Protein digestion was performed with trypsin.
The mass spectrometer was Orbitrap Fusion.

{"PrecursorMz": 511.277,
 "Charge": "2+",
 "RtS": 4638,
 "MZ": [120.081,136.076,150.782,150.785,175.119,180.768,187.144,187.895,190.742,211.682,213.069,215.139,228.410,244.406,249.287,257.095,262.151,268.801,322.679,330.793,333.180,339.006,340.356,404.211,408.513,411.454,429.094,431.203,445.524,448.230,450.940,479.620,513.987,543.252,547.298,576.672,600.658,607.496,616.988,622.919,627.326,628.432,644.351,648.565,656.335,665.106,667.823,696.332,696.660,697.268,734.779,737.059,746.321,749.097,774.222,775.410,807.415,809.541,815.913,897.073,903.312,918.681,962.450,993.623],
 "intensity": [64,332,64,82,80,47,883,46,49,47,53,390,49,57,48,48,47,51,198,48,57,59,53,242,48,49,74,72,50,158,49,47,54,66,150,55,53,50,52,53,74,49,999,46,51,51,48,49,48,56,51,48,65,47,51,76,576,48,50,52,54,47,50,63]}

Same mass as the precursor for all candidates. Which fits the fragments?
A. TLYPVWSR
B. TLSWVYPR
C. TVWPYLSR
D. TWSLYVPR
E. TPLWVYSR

Chosen: A (TLYPVWSR). Ion types: b and y; matched: 9 for A, 4 for B, 2 for C, 1 for D and 2 for E.

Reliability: 99%
Peaks accounted for:
136.076 immonium Y
175.119 y1
187.144 a2
215.139 b2
262.151 y2
322.679 y5++
404.211 y6++
431.203 y3-NH3
448.230 y3
547.298 y4
627.326 y5-NH3
644.351 y5
807.415 y6